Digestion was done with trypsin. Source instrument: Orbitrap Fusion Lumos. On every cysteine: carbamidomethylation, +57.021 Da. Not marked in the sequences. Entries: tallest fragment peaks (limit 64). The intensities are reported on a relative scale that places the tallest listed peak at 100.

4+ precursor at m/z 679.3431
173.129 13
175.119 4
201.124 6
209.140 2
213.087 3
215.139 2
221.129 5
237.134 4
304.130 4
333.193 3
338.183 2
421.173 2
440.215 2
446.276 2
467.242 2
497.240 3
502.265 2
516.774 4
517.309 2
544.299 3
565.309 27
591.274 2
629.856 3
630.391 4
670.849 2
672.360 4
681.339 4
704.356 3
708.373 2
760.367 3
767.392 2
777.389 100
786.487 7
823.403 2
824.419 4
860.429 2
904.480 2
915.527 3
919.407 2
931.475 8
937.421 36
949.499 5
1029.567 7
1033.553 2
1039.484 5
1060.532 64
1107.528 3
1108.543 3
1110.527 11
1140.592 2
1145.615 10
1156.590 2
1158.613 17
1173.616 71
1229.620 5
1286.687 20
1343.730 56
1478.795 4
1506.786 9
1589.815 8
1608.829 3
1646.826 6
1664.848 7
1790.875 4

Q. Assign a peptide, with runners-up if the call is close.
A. HVGLHQPYQLIGYTGLCPDVQYR
Certainty: 0.99

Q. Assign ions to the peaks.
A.
y(1): 175.119
a(2): 209.140
int PD: 213.087
b(2): 237.134
y(2): 338.183
int PDVQ: 440.215
int PYQL: 502.265
b(5): 544.299
y(4): 565.309
b(6): 672.360
y(6)-NH3: 760.367
y(6): 777.389
b(15)-NH3++: 824.419
y(7)-H2O: 919.407
y(7): 937.421
b(9): 1060.532
y(9): 1107.528
a(10): 1145.615
b(10)-NH3: 1156.590
b(10): 1173.616
b(12): 1343.730
a(13): 1478.795
b(13): 1506.786
b(14)-H2O: 1589.815
b(15): 1664.848

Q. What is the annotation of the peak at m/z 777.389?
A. You are looking at y(6) at m/z 777.389, which corresponds to the last 6 residues (PDVQYR), charge 1+.

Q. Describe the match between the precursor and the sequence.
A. Error -0.1 ppm vs. calculated m/z 679.3431.

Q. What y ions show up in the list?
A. y1, y2, y4, y6, y7 and y9.